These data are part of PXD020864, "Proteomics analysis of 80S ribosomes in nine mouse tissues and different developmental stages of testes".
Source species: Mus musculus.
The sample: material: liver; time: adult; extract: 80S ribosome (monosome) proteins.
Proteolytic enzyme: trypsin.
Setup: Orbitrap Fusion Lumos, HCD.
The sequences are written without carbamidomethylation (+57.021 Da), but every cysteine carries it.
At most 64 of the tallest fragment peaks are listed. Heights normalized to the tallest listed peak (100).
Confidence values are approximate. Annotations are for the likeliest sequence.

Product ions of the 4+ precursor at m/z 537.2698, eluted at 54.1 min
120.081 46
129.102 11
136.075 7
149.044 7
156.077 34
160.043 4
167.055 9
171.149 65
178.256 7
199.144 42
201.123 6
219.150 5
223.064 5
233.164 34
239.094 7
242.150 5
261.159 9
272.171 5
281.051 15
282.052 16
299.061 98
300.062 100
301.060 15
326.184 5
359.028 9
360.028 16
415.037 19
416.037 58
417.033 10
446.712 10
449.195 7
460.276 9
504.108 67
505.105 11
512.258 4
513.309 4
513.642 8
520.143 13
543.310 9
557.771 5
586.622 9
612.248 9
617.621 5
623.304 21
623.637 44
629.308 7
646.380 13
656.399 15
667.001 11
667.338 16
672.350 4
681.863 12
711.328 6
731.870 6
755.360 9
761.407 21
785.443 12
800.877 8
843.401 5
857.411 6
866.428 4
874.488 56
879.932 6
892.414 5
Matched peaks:
ion	m/z
imm F	120.081
y1	156.077
a2	233.164
b2	261.159
y3	326.184
y7²⁺	446.712
y4	512.258
y15³⁺	586.622
y16³⁺	629.308
y17³⁺	667.001
y11²⁺	667.338
y12²⁺	731.870
y6	755.360
y7	892.414
Assignment: FLQTGHEDKVVHGWWGIH (99%)
Mods: none
Elemental formula: C101H140N28O25
Monoisotopic mass: 2145.0544 Da
Precursor error: -2.0 ppm
Bonds covered: 10 of 17
From protein: Starch-binding domain-containing protein 1 (Stbd1, Q8C7E7)
Protein positions: 321-338
Organism: Mus musculus
Observed mass: 2145.050 Da
Residues whose order the peaks leave open: T4-H6, D8-V11, G13-W14, G16-I17